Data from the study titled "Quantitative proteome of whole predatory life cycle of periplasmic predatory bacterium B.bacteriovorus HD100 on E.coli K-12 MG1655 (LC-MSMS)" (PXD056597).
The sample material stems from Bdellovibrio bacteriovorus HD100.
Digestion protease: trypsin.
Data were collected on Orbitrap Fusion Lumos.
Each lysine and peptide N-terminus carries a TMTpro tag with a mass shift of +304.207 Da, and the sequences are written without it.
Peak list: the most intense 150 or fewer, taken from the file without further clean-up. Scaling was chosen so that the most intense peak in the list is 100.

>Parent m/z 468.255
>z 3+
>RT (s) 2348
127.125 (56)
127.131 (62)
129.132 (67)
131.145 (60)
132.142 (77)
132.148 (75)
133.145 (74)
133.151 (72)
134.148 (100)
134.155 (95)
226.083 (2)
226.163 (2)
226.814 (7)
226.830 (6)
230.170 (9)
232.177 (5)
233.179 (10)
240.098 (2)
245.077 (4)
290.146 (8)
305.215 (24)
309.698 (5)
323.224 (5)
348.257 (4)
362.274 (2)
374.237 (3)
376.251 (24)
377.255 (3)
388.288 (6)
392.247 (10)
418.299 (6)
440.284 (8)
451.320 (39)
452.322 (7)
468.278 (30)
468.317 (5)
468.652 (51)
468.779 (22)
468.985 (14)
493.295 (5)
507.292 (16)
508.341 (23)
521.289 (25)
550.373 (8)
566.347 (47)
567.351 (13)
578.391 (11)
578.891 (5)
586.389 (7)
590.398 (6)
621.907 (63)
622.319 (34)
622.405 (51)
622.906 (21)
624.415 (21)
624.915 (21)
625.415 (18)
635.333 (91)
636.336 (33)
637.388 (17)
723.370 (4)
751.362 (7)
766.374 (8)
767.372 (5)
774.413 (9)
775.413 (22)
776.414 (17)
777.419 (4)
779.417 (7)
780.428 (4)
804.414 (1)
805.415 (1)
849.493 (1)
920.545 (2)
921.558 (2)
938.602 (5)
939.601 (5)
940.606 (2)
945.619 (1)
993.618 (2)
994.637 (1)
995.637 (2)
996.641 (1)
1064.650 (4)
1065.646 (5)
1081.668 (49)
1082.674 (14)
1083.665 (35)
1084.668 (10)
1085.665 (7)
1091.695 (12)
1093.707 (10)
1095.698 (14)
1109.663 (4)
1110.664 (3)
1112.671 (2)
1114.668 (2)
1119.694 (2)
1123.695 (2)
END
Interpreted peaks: y1 (451.320), y1++ (226.163), y2 (566.347), y3 (637.388), b1 (392.247), b2 (521.289), b3 (635.333), b4 (766.374), a2 (493.295), whole tag (305.215), tag reporter (127.125), tag reporter (127.131), tag reporter (129.132), tag reporter (131.145), tag reporter (132.142), tag reporter (132.148), tag reporter (133.145), tag reporter (133.151), tag reporter (134.148), tag reporter (134.155), y1 iso1 (452.322), y2 iso1 (567.351), b3 iso1 (636.336), b4 iso1 (767.372)
ID: SENMADK
Probability correct: 98%
PTMs: only the fixed ones
Molecular formula: C46[13C]14H101N11[15N]4O20S
Monoisotopic mass: 1401.7419 Da
Explained intensity: 56%
Bond coverage: 6 of 6
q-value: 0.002
Protein match: Uncharacterized protein (Bd2456, Q6MKE2)
Protein's organism: Bdellovibrio bacteriovorus
Order not shown by the fragments: none